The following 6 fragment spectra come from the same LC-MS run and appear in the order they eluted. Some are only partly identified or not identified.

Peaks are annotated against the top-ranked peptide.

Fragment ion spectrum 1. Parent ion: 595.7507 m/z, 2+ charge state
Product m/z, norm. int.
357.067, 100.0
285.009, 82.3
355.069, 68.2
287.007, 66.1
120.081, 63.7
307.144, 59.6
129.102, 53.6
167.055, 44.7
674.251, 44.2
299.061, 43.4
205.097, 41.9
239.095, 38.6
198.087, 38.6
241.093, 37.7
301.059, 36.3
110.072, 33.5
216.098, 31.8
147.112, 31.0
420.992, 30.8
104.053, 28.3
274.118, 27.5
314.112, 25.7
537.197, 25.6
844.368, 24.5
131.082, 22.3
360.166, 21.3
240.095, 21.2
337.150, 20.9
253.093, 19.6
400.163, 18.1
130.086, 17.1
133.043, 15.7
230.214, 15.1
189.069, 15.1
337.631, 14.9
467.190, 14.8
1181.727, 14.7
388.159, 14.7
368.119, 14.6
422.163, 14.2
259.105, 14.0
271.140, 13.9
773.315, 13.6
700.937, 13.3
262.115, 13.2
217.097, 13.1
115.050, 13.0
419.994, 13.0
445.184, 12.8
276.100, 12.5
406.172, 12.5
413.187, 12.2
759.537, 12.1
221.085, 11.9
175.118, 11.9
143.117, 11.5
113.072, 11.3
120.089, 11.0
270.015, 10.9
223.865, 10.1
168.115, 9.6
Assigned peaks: y1 147.11, y2 307.14, y3 422.16, y4 537.20, y5 674.25, y5^2+ 337.63, y6 773.32, y7 844.37, b3 216.10, y1-18 129.10, y1-17 130.09, b3-18 198.09, b5-18 400.16, a2 131.08, int. SGM 276.10, int. HDD 368.12, int. VHDD 467.19, M immonium 104.05, H immonium 110.07, C(cam) immonium 133.04
Peptide candidates:
1. ASGMAVHDDC(cam)K: 99%
Calculated monoisotopic mass: 1189.4856 Da
Precursor error: +1.1 ppm
Explained intensity: 33%
Neutral mass: 1189.487 Da
Cleavage: one end was not made by the enzyme
Stretches of unproven order: A1-G3

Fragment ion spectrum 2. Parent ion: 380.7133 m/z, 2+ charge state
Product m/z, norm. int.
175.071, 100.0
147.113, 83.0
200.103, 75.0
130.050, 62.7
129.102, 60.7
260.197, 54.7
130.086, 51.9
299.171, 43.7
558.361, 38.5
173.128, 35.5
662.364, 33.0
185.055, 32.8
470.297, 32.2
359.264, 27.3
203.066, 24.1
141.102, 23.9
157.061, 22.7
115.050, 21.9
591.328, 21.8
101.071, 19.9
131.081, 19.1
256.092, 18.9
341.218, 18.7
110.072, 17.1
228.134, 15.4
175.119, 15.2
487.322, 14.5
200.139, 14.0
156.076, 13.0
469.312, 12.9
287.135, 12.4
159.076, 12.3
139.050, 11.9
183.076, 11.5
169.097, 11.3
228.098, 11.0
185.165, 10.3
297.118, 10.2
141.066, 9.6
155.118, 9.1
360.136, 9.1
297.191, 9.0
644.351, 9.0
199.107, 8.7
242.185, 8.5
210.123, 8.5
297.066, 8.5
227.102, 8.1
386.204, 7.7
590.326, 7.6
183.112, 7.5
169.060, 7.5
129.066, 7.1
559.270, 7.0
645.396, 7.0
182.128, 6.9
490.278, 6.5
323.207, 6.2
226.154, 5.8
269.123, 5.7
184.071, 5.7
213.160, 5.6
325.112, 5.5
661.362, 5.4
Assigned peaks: y1 147.11, y2 260.20, y3 359.26, y4 487.32, y5 558.36, y6 645.40, b2 203.07, y1-18 129.10, y1-17 130.09, y2-18 242.19, y4-18 469.31, y4-17 470.30, b2-18 185.06, b3-18 256.09, a2 175.07, int. SAQ-18 269.12, int. SAQ 287.14, int. AQV 299.17, int. QVL 341.22, int. SAQV 386.20, Q immonium 101.07
Peptide candidates:
1. DSAQVLK: 99%
Calculated monoisotopic mass: 759.4127 Da
Precursor error: -0.8 ppm
Explained intensity: 52%
Neutral mass: 759.412 Da
Cleavage: one end was not made by the enzyme
Stretches of unproven order: none

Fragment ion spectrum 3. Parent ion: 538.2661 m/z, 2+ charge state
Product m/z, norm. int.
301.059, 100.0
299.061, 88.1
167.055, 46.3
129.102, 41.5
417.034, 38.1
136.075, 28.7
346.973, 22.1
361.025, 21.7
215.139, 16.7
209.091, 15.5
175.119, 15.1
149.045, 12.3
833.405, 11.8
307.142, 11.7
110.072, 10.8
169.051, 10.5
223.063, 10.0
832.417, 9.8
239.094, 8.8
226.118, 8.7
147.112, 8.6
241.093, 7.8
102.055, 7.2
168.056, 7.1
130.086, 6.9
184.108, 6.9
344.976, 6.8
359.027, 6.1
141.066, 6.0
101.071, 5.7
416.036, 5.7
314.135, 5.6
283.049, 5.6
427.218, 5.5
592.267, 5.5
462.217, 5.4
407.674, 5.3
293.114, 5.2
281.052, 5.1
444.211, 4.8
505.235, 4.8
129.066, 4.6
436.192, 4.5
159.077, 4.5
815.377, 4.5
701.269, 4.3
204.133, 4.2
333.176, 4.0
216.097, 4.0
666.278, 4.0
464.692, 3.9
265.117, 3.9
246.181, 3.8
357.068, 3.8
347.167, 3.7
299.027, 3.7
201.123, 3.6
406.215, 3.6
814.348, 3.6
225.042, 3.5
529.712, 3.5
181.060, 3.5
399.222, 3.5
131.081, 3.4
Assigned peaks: y1 147.11, y2 204.13, y3 333.18, y4 462.22, y8 833.41, y1-18 129.10, y1-17 130.09, y4-18 444.21, a2 215.14, E immonium 102.06
Peptide candidates:
1. LEGTNVEQ(deam)GK: 75%
Neutral mass: 1074.518 Da

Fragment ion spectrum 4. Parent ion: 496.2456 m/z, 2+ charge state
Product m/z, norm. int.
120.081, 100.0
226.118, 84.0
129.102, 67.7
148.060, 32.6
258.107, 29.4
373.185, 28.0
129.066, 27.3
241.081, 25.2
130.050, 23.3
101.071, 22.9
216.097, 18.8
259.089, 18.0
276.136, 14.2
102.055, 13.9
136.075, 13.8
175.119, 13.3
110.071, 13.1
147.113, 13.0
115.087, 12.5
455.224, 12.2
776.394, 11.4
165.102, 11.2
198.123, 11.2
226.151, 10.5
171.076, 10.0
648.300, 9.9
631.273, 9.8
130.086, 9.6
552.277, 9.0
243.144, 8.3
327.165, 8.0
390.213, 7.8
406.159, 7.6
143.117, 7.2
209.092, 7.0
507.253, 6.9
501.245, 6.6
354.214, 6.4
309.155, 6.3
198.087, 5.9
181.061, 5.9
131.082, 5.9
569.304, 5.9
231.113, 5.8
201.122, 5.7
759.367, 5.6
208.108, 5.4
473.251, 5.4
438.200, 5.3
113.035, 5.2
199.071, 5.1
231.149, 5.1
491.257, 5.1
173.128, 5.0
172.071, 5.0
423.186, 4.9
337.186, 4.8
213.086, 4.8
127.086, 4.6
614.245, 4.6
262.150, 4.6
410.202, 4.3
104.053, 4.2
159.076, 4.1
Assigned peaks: y1 148.06, y3 423.19, y5 648.30, y6 776.39, b2 216.10, b5 569.30, y1-18 130.05, y2-18 258.11, y2-17 259.09, y3-17 406.16, y5-17 631.27, y6-17 759.37, b2-18 198.09, b2-17 199.07, b3-17 327.17, b5-17 552.28, int. KPQ 354.21, int. PQF 373.19, int. PQFQ 501.25, Q immonium 101.07, E immonium 102.06, F immonium 120.08
Peptide candidates:
1. TNKPQFQE: 95%
Calculated monoisotopic mass: 990.4771 Da
Precursor error: -0.4 ppm
Explained intensity: 44%
Protein's organism: Arabidopsis thaliana
Neutral mass: 990.477 Da
Cleavage: one end was not made by the enzyme
Stretches of unproven order: T1-N2, P4-Q5, F6-Q7

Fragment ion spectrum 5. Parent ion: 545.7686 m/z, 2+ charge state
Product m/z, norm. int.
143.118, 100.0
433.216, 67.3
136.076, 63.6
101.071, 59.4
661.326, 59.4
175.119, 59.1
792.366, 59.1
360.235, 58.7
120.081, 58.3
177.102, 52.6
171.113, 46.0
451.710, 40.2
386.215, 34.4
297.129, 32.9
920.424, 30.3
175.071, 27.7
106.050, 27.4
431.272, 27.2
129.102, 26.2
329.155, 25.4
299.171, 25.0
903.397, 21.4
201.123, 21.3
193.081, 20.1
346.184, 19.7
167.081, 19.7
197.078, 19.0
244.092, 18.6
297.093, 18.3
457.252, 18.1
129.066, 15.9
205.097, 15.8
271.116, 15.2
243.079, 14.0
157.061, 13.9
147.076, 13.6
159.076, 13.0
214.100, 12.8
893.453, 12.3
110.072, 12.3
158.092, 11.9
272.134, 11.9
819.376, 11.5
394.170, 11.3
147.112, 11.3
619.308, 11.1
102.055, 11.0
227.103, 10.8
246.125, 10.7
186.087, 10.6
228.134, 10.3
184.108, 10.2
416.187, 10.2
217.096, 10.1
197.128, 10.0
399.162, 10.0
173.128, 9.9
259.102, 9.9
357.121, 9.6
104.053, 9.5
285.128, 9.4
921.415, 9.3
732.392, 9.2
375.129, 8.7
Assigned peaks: y1 175.12, y3 346.18, y4 433.22, y6 661.33, y7 792.37, y8 920.42, b2 171.11, b3 299.17, y1-17 158.09, y2-17 272.13, y3-17 329.16, y4-17 416.19, y8-17 903.40, y8-18^2+ 451.71, a2 143.12, int. SGN 259.10, Q immonium 101.07, M immonium 104.05
Peptide candidates:
1. AVQMDISGNR: 99%
Calculated monoisotopic mass: 1089.5237 Da
Precursor error: -1.0 ppm
Explained intensity: 43%
Protein's organism: Arabidopsis thaliana
Neutral mass: 1089.523 Da
Cleavage: one end was not made by the enzyme
Stretches of unproven order: A1-V2, D5-I6, G8-N9

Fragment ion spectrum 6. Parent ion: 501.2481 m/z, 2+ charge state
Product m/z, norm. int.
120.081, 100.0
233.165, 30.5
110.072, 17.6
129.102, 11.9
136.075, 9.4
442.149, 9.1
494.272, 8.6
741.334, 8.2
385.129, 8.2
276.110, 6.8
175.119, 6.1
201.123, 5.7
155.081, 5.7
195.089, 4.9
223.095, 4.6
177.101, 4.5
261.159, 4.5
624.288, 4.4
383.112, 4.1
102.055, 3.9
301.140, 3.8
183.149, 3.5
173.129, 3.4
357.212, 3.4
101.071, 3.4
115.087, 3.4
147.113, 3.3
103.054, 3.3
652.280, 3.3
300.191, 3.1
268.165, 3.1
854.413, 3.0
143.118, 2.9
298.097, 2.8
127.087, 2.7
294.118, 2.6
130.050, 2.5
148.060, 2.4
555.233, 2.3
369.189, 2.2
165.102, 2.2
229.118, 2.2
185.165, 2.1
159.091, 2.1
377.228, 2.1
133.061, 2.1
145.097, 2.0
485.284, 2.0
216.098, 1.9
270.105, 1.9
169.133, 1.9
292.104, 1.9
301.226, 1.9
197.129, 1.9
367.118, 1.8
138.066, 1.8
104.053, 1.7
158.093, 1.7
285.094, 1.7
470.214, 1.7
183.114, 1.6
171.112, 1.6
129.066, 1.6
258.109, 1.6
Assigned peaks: y3 300.19, y4 357.21, y5 494.27, y7 741.33, y8 854.41, b2 261.16, a2 233.17, int. GP-28 127.09, int. GP 155.08, int. LS-28 173.13, int. LS-18 183.11, int. HG 195.09, int. LS 201.12, int. GPL 268.17, int. C(cam)H 298.10, int. SC(cam)H-18 367.12, int. SC(cam)H 385.13, int. SC(cam)HG 442.15, H immonium 110.07, F immonium 120.08
Peptide candidates:
1. FLSC(cam)HGPLA: 65%
Neutral mass: 1000.482 Da

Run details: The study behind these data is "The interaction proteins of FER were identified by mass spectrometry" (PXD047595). Species: Arabidopsis thaliana. Bead-bound IP proteins denatured in GdmCl, filter-aided (10 kDa) trypsin digestion, C18 StageTip desalting; nano-LC C18 90 min gradient on Q Exactive Plus, top-20 DDA HCD. Proteins were proteolysed with trypsin. Note that the data were acquired on Q Exactive Plus with HCD fragmentation.